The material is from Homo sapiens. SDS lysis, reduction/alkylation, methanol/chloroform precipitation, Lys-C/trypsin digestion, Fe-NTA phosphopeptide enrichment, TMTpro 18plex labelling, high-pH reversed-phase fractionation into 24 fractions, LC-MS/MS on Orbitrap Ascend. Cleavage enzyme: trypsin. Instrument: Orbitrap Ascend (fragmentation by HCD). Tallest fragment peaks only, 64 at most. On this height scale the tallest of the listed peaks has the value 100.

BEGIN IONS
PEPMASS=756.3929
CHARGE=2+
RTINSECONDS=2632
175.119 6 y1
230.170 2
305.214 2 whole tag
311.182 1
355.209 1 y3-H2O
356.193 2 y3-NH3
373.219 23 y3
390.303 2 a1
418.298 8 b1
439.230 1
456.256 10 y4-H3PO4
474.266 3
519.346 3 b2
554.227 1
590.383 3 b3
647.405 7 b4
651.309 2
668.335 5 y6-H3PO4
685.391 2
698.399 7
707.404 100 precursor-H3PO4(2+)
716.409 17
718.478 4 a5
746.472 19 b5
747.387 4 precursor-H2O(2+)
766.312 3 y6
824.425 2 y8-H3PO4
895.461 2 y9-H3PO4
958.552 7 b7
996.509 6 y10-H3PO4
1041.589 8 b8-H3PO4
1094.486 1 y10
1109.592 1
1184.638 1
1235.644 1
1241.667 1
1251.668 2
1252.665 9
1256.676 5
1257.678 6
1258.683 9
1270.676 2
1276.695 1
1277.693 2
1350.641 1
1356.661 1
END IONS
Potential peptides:
1) (tmtpro)-LTAGVPDT(ph)PTR: 0.99
Molecular formula: C56[13C]7H108N15[15N]2O23P; Calculated monoisotopic mass: 1510.7717 Da; Intensity explained: 74%; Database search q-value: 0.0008; Protein: Integrin beta-4 (ITGB4, P16144); Species: Homo sapiens; Measured neutral mass: 1510.771 Da